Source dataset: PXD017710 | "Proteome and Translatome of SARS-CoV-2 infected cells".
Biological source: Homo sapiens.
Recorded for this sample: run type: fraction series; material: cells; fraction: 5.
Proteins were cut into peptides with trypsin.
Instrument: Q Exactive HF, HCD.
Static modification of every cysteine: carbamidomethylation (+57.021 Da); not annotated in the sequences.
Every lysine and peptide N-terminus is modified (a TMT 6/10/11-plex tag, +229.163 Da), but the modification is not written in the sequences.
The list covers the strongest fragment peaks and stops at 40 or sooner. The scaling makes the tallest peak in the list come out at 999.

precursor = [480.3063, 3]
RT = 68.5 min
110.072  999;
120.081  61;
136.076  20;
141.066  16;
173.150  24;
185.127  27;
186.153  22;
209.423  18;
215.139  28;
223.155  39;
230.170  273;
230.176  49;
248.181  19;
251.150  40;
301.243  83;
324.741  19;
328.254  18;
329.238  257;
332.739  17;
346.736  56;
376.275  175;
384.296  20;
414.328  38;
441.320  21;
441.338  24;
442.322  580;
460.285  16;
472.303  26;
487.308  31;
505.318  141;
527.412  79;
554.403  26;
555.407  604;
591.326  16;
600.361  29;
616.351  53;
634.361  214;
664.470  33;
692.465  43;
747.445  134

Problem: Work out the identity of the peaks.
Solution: H immonium at 110.072; int. LH-CO at 223.155; whole tag at 230.170; int. LH at 251.150; a1 at 301.243; b1 at 329.238; b4^2+ at 346.736; y1 at 376.275; a2 at 414.328; b2 at 442.322; y2-H2O at 487.308; y2 at 505.318; a3 at 527.412; b3 at 555.407; y3-H2O at 616.351; y3 at 634.361; a4 at 664.470; b4 at 692.465; y4 at 747.445

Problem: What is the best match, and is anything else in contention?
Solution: VLLHLEEK
Certainty: 0.99

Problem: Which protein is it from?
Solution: Telomere length regulation protein TEL2 homolog (TELO2, Q9Y4R8), residues 559 to 566.

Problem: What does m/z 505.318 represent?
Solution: Peak m/z 505.318 -> y2: the last 2 residues (EK), charge 1+.

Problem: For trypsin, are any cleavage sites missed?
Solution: No, none.

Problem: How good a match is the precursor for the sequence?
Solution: Taking 480.3060 as the calculated m/z, the error equals +0.7 ppm.